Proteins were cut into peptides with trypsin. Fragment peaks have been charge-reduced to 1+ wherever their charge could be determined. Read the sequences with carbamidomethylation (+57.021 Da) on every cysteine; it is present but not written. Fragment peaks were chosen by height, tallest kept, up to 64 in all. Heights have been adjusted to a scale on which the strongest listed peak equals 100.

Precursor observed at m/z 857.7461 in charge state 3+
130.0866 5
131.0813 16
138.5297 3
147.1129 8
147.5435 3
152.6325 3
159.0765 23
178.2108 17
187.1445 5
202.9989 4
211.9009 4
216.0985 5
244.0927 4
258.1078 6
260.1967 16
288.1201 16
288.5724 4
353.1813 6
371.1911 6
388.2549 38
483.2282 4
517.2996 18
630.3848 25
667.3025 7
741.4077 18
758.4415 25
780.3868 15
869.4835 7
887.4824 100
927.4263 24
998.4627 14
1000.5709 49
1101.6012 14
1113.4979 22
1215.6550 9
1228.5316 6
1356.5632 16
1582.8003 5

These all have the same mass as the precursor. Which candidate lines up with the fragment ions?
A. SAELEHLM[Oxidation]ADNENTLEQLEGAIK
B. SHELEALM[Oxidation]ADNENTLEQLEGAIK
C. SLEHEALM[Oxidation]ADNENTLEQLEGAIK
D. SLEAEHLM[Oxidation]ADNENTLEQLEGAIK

Answer A: SAELEHLM[Oxidation]ADNENTLEQLEGAIK. The b and y ions that match come to 18 for A, 16 for B, 16 for C and 16 for D.

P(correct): 99%
Fragment assignments: 130.0866 [y1-NH3] | 131.0813 [a2] | 147.1129 [y1] | 159.0765 [b2] | 216.0985 [int(NT)] | 244.0927 [int(NE)] | 258.1078 [int(EQ)] | 260.1967 [y2] | 288.1201 [b3] | 353.1813 [int(LEQ-H2O)] | 371.1911 [int(LEQ)] | 388.2549 [y4] | 517.2996 [y5] | 630.3848 [y6] | 667.3025 [b6] | 741.4077 [y7-NH3] | 758.4415 [y7] | 780.3868 [b7] | 869.4835 [y8-H2O] | 887.4824 [y8] | 927.4263 [b8] | 998.4627 [b9] | 1000.5709 [y9] | 1101.6012 [y10] | 1113.4979 [b10] | 1215.6550 [y11] | 1356.5632 [b12]